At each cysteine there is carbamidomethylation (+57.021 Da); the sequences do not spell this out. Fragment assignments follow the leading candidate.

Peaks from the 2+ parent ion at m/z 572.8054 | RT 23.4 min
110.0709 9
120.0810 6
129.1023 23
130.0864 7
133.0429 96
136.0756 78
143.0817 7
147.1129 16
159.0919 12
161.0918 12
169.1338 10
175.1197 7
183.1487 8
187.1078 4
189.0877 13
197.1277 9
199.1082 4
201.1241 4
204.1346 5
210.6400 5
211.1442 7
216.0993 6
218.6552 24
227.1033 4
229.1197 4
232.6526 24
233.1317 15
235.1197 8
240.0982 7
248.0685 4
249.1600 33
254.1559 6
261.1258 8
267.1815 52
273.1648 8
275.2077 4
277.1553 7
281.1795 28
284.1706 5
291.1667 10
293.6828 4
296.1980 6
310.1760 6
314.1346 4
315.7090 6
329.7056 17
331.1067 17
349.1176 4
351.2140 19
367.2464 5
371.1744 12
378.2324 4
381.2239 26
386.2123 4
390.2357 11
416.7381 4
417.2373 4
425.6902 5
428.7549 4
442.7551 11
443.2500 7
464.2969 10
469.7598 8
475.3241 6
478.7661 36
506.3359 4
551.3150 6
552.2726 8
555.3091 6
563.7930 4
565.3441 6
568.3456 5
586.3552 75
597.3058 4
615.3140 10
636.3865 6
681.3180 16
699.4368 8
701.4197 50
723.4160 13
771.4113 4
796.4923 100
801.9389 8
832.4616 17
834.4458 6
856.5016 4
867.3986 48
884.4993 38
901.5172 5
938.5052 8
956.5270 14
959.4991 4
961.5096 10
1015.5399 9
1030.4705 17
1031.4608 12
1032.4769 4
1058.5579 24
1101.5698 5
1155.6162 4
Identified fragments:
147.1129	y1
204.1346	y2
291.1667	y3
390.2357	y4
586.3552	y6
293.6828	y6(2+)
699.4368	y7
796.4923	y8
956.5270	y9
478.7661	y9(2+)
189.0877	b2
349.1176	b3
129.1023	y1-H2O
130.0864	y1-NH3
187.1078	y2-NH3
568.3456	y6-H2O
938.5052	y9-H2O
469.7598	y9-H2O(2+)
331.1067	b3-H2O
161.0918	a2
296.1980	internal PVV
371.1744	internal CPI
506.3359	internal PIPVV
133.0429	C(cam) immonium
Rank 1: TSCPIPVVSGK, very strong
Formula: C49H85N13O16S
Monoisotopic mass: 1143.5958 Da
Precursor error: +0.4 ppm
Backbone bonds with an ion: 8 of 10
Precursor neutral mass: 1143.596 Da
Stretches of unproven order: T1-S2, P6-V7
Looks chimeric with: LPRPPPPEMPESLKK [z=3] - b2 211.1442, y2 275.2077, b3 367.2464, b4 464.2969, y4 475.3241, y6 701.4197, y7 832.4616, b8 884.4993, y8 961.5096, b9 1015.5399, y9 1058.5579, y10 1155.6162

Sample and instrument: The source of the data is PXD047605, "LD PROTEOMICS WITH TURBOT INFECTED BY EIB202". Species of origin: Scophthalmus maximus. Digestion enzyme: trypsin. Setup: Q Exactive HF, HCD.